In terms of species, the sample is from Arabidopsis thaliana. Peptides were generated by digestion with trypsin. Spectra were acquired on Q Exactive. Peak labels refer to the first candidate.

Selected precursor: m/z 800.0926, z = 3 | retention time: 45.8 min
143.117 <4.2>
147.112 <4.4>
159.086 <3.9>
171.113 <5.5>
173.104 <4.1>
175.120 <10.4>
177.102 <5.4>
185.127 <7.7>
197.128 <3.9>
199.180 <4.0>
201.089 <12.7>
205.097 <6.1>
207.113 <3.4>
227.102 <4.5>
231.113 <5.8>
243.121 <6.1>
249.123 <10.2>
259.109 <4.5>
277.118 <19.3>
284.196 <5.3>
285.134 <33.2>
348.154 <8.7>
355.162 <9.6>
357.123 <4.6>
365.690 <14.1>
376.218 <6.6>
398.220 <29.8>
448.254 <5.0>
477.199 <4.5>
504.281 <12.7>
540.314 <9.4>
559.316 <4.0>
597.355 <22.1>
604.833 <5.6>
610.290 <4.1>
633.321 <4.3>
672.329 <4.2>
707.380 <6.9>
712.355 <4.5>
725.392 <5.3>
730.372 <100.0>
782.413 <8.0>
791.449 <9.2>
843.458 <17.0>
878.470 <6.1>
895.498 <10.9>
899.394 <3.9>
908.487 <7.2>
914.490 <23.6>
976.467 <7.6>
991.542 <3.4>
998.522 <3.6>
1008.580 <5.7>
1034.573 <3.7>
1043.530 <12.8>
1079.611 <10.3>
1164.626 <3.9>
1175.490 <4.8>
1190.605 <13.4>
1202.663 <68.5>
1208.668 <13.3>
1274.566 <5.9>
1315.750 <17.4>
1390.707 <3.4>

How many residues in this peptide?
21 residues.

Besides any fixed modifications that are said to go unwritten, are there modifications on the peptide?
No, nothing to report.

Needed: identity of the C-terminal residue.
The residue is lysine (K).

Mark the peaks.
mz,ion
143.117,a2
147.112,y1
171.113,b2
185.127,internal IA
201.089,internal AE
227.102,internal PE
249.123,internal EF-CO
259.109,internal EF-H2O
277.118,internal EF
284.196,b3
348.154,internal AEF
355.162,internal PEQ
365.690,y6++
376.218,y3
477.199,internal AEFE
504.281,y4
540.314,b5
633.321,y5
712.355,y6-H2O
730.372,y6
782.413,b7
843.458,y7
878.470,b8-NH3
895.498,b8
914.490,y8
991.542,b9-NH3
1008.580,b9
1043.530,y9
1079.611,b10
1190.605,y10
1208.668,b11

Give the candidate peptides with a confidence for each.
GILQQNQIIAEFEALPEQTQK, high, 99%

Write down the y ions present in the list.
y1, y3, y4, y5, y6, y7, y8, y9 and y10.

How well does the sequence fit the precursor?
The error is +0.8 ppm relative to the theoretical m/z of 800.0919.